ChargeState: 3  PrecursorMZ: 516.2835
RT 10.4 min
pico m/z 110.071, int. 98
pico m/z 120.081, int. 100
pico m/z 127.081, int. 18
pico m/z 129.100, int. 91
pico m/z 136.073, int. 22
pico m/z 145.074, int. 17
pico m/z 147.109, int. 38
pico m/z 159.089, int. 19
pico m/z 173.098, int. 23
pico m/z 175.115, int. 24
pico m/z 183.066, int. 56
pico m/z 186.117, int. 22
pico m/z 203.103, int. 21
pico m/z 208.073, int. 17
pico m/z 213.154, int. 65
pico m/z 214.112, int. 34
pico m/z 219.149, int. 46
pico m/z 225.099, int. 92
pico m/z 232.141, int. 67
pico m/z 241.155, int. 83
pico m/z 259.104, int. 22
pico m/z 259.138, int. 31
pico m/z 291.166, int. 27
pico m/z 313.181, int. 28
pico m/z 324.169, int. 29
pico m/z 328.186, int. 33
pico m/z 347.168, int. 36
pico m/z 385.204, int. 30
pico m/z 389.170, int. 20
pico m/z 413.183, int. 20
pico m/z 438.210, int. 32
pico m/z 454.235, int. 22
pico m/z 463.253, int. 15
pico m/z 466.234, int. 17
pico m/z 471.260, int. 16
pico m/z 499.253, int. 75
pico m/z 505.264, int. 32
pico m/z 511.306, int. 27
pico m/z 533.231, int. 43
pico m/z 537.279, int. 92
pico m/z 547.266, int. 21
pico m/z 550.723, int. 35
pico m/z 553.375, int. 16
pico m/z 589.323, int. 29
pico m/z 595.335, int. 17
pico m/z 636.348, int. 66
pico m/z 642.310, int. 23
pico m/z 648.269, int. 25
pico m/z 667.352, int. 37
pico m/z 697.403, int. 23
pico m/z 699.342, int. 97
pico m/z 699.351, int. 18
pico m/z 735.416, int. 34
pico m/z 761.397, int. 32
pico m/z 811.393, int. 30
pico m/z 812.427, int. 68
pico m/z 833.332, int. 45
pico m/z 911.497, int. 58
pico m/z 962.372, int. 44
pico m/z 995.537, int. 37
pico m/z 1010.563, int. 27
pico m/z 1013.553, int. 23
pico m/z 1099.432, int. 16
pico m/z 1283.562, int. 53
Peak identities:
y3 +SGK 291.166
y5 +VD 505.264
y7 +GH 699.342
y8 +I 812.427
y9 +V 911.497
y10 +V 1010.563
b2 +SH 225.099
b3 +V 324.169
b4 +N 438.210
b5 +V 537.279
b6 +V 636.348
b7 +V 735.416
y4-NH3 389.170
H immonium 110.071
Candidate sequences:
* SHVNVVVIGHVDSGK: 99%
Molecular formula: C67H111N21O21; Monoisotopic mass: 1545.8263 Da; Backbone bonds with an ion: 9 of 14; Residues whose order the peaks leave open: S1-H2, G9-H10, V11-D12, S13-K15

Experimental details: Proteolysis: trypsin.